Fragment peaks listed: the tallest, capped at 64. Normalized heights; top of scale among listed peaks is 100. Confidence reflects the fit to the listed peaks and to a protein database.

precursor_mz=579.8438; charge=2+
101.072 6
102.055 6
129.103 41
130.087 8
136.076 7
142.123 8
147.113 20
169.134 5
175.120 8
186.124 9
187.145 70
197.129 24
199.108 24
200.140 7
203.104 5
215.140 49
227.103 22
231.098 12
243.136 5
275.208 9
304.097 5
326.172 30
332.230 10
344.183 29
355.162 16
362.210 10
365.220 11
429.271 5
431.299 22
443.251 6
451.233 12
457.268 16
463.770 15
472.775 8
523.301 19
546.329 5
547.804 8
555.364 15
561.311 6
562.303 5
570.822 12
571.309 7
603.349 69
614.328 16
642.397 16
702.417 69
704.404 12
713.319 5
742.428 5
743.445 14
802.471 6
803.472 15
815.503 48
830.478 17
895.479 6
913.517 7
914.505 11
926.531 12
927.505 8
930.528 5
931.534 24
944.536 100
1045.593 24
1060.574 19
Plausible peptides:
#1 LTELVGDVGKK, 0.99
Modifications: none; Chemical formula: C51H91N13O17; Calculated monoisotopic mass: 1157.6656 Da; Precursor mass error: +6.4 ppm; Backbone bonds with an ion: 10 of 10; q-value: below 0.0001; From protein: Argininosuccinate lyase (argH, Q72D36)
Labelled peaks:
imm(E): 102.06
y1-H2O: 129.10
y1-NH3: 130.09
y1: 147.11
int(GK): 186.12
a2: 187.15
b2-H2O: 197.13
int(TE-CO): 203.10
b2: 215.14
int(TE): 231.10
int(EL): 243.14
y2: 275.21
b3-H2O: 326.17
y3: 332.23
b3: 344.18
a4: 429.27
y4: 431.30
int(TELV): 443.25
b4: 457.27
y9-H2O++: 463.77
y9++: 472.78
y10++: 523.30
y5: 546.33
y6: 603.35
y7: 702.42
y8: 815.50
y9-H2O: 926.53
y9: 944.54
y10: 1045.59

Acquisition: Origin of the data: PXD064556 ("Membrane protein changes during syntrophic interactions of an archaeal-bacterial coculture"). Species listed for the study: Nitratidesulfovibrio vulgaris str. Hildenborough and Methanococcus maripaludis S2. Conditions of this sample: material: whole cells; medium: CCMA medium, anaerobic, 37 °C; time: stationary phase. Proteolysis: trypsin. Spectra were acquired by HCD fragmentation; the instrument was Orbitrap Exploris 480.